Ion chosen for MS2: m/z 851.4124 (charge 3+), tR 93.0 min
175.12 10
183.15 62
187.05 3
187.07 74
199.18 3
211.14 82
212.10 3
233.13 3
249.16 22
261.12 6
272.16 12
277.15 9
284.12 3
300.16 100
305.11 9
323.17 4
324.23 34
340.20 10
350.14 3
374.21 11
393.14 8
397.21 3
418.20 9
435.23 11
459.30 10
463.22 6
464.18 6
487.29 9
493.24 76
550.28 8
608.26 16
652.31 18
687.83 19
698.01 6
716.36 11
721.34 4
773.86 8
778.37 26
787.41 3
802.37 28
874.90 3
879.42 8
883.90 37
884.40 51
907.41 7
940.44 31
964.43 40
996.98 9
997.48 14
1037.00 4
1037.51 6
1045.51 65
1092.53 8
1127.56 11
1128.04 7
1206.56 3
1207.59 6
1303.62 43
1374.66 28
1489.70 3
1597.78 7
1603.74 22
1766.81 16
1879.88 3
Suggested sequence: GELYPIIYGGDAPNKGEGIDGSSSR
P(correct): 99%
Chemical formula: C110H170N30O40
Cleavages seen: 20 of 24
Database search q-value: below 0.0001
Precursor neutral mass: 2551.215 Da
Residues the ladder does not order: G1-E2, G21-S24
Fragment assignments:
m/z 300.16: b3
m/z 211.14: PI internal
m/z 493.24: y5
m/z 187.07: b2
m/z 1045.51: y21++
m/z 183.15: PI-CO internal
m/z 884.40: y18++ 13C
m/z 1303.62: y13
m/z 964.43: y10
m/z 883.90: y18++
m/z 324.23: PII internal
m/z 940.44: y19++
m/z 1374.66: y14
m/z 802.37: y17++
m/z 778.37: y8
m/z 249.16: LY-CO internal
m/z 1603.74: y17
m/z 687.83: y14++
m/z 652.31: y13++
m/z 1766.81: y18
m/z 608.26: y6
m/z 997.48: y20++ 13C
m/z 272.16: a3
m/z 374.21: LYP internal
m/z 435.23: a4
m/z 340.20: PNK internal
m/z 175.12: y1
m/z 487.29: LYPI internal
m/z 277.15: LY internal
m/z 418.20: y4-H2O
m/z 996.98: y20++
m/z 879.42: b17-NH3++
m/z 1092.53: y11
m/z 393.14: YGGD internal
m/z 773.86: y16++
m/z 907.41: y9
m/z 261.12: YP internal
m/z 1037.51: y21-NH3++ 13C
m/z 463.22: b4
m/z 1037.00: y21-NH3++
m/z 721.34: y7
m/z 1879.88: y19
m/z 1206.56: y12
m/z 233.13: YP-CO internal
m/z 212.10: PN internal
m/z 284.12: DAP internal
m/z 1489.70: y15
m/z 874.90: y18-H2O++

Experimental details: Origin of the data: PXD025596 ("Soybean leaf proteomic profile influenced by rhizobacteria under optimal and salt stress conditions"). The sample under study is from Glycine max. Sample details: material: leaf; setting: growth chamber, vermiculite; time: 28 days after planting. The digesting enzyme was trypsin. Instrument used: Q Exactive HF.